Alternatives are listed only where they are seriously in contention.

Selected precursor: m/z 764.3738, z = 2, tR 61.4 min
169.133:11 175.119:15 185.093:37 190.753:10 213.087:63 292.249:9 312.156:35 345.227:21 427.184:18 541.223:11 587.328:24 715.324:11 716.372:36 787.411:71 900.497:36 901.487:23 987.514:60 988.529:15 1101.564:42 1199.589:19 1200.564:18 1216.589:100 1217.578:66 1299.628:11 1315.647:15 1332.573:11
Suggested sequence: DPVDNSLAENQGIR - very strong, 99%
PTMs: none
Backbone bonds with an ion: 10 of 13
Residues whose order the peaks leave open: D1-P2, N10-Q11, G12-I13
Interpreted peaks:
- y1 +R, 175.119
- y3 +GI, 345.227
- y5 +NQ, 587.328
- y6 +E, 716.372
- y7 +A, 787.411
- y8 +L, 900.497
- y9 +S, 987.514
- y10 +N, 1101.564
- y11 +D, 1216.589
- y12 +V, 1315.647
- b2 +DP, 213.087
- b3 +V, 312.156
- b4 +D, 427.184
- b5 +N, 541.223
- a2, 185.093

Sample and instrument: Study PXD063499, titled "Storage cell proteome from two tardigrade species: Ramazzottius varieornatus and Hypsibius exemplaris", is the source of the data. Organisms in this study: Ramazzottius varieornatus and Hypsibius exemplaris. Conditions of this sample: material: storage cells; treatment: starved 48 h. Enzyme used for proteolysis: trypsin. Instrument = Orbitrap Exploris 480; fragmentation = HCD.